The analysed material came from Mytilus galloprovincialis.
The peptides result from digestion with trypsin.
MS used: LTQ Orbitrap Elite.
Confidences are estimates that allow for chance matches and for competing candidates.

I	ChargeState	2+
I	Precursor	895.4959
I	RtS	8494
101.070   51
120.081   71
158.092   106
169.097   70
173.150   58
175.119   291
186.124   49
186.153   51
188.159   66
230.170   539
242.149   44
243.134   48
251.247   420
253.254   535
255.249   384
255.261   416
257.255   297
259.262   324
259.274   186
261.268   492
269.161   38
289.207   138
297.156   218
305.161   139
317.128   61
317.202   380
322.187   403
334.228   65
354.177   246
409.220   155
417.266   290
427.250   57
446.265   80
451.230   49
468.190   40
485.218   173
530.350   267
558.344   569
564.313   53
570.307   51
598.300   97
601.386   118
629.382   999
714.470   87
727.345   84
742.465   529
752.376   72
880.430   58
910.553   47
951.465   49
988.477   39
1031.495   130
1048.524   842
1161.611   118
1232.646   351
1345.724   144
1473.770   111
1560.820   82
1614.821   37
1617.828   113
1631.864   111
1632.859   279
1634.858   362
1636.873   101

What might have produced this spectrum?
1) [TMT6plex]-SQIAIPAQGMIEFR (99%)

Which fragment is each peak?
629.382 [b4], 1048.524 [y9], 558.344 [b3], 230.170 [cleaved tag], 742.465 [b5], 322.187 [y2], 317.202 [b1], 1232.646 [y11], 175.119 [y1], 417.266 [a2], 530.350 [a3], 354.177 [int PAQG], 297.156 [int PAQ], 485.218 [int PAQGM], 1345.724 [y12], 305.161 [y2-NH3], 289.207 [a1], 1031.495 [y9-NH3], 601.386 [a4], 1161.611 [y10], 158.092 [y1-NH3], 598.300 [int PAQGMI], 714.470 [a5], 752.376 [y6], 120.081 [immonium F], 169.097 [int PA], 317.128 [int QGM], 880.430 [y7], 427.250 [b2-H2O], 564.313 [y4], 101.070 [immonium Q], 451.230 [y3], 951.465 [y8], 243.134 [int IE], 910.553 [b7], 242.149 [int QI]

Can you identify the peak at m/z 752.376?
You are looking at y6 at m/z 752.376, which corresponds to the last 6 residues (GMIEFR), charge 1+.

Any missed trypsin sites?
No.

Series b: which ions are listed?
b1, b3, b4, b5 and b7.